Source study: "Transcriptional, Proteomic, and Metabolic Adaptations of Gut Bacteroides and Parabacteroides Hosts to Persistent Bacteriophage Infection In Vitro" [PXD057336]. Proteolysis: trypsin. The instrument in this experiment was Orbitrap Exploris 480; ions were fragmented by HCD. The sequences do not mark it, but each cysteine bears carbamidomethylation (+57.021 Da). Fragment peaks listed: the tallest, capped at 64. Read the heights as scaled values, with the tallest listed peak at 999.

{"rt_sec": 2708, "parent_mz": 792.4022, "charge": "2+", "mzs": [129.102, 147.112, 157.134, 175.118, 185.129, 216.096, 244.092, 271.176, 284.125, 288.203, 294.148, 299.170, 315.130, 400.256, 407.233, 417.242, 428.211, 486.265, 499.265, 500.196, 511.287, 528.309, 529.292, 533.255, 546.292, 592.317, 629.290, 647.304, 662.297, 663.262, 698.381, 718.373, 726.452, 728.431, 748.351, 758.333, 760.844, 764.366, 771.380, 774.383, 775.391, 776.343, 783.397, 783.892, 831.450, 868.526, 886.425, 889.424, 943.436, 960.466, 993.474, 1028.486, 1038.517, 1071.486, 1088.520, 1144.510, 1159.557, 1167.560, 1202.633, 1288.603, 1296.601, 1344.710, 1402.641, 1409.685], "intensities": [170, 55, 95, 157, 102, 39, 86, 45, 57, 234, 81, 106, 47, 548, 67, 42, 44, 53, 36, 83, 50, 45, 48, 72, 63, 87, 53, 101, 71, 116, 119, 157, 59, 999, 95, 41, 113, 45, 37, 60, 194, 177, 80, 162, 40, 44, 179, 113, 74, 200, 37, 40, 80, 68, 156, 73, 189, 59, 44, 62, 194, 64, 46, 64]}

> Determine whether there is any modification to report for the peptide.
No, none.

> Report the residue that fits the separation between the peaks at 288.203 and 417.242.
Delta = 129.039; match: glutamate (E) (residue mass 129.043).

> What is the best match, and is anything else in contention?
{"ALVREEPNEEELR": "99%"}

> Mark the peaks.
157.134 → a2
175.118 → y1
185.129 → b2
271.176 → y2-NH3
288.203 → y2
417.242 → y3
546.292 → y4
698.381 → b6
783.397 → p-H2O++
783.892 → p-NH3++
886.425 → y7
1038.517 → b9
1144.510 → y9
1167.560 → b10
1296.601 → b11
1409.685 → b12